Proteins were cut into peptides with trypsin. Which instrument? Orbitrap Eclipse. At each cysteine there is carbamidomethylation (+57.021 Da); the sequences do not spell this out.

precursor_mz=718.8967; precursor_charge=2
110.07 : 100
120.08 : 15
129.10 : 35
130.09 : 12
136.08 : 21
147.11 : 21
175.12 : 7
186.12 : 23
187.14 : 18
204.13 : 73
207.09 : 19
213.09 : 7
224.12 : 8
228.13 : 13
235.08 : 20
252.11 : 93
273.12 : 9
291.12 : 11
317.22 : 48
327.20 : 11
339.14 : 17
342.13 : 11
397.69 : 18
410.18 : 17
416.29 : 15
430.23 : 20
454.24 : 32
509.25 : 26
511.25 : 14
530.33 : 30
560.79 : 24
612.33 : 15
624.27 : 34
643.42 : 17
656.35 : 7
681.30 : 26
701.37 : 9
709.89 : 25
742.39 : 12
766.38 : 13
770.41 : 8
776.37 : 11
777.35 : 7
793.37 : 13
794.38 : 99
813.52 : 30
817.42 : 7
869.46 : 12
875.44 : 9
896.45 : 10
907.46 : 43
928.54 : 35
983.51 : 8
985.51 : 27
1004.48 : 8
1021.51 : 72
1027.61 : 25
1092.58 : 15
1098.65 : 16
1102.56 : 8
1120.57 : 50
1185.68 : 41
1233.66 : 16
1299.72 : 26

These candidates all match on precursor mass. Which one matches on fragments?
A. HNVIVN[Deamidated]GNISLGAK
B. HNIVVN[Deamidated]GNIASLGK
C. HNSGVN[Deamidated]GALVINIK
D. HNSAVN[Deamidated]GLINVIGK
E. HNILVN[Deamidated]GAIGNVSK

HNSAVN[Deamidated]GLINVIGK, labeled D. Series b and y, matched ions: 4 for A, 9 for B, 6 for C, 27 for D and 4 for E.

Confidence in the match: 99%
Marked peaks:
110.07 imm. H
794.38 b8
252.11 b2
204.13 y2
1021.51 b10
1120.57 b11
317.22 y3
907.46 b9
1185.68 y12
129.10 y1-H2O
928.54 y9
624.27 b6
454.24 b9++
813.52 y8
530.33 y5
1299.72 y13
509.25 b5
681.30 b7
1027.61 y10
709.89 prec-H2O++
560.79 b11++
186.12 y2-H2O
147.11 y1
235.08 b2-NH3
397.69 b8++
410.18 b4
643.42 y6
339.14 b3
1233.66 b12
1098.65 y11
1092.58 a11
416.29 y4
511.25 b10++
766.38 a8
228.13 internal-IN
130.09 y1-NH3
327.20 internal-INV
776.37 b8-H2O
273.12 internal-NSA
1102.56 b11-H2O
1004.48 b10-NH3
224.12 a2
777.35 b8-NH3